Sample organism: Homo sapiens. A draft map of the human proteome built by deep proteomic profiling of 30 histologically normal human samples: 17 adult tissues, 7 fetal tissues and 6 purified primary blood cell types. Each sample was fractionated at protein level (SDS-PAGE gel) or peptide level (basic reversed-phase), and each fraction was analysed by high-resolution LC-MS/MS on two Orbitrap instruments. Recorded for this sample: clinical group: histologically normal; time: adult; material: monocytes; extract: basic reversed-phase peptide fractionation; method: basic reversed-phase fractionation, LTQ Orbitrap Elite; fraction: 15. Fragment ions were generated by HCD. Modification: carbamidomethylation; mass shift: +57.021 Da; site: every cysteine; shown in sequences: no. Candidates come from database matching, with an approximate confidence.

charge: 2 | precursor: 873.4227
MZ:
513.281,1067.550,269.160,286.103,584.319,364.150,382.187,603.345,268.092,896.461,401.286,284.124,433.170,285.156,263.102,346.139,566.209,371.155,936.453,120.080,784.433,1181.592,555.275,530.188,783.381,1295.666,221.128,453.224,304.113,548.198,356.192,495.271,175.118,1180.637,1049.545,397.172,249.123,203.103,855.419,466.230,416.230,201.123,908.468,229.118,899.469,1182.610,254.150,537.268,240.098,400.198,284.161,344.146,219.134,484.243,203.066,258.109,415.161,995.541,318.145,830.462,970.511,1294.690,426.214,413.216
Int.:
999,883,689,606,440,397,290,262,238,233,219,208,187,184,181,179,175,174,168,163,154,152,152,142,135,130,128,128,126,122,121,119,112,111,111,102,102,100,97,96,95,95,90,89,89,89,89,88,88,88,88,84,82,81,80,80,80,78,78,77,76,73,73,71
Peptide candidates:
1) DSTFDLPADSIAPFHI | 0.65
2) DSTFDLPADSIAPFHL | 0.35
Annotation under the best match:
120.08 → imm F
201.12 → internal SI
203.07 → b2
221.13 → internal TF-28
229.12 → internal DL
249.12 → internal TF
263.10 → internal FD
269.16 → y2
284.12 → internal PAD
286.10 → b3-18
304.11 → b3
346.14 → internal TFD-18
364.15 → internal TFD
371.16 → internal PADS
382.19 → internal PFH
416.23 → y3
433.17 → b4-18
453.22 → internal APFH
484.24 → internal PADSI
495.27 → y4-18
513.28 → y4
548.20 → b5-18
555.28 → internal PADSIA
566.21 → b5
584.32 → y5
784.43 → y7
899.47 → y8
1049.55 → y10-18
1067.55 → y10
1180.64 → y11
1295.67 → y12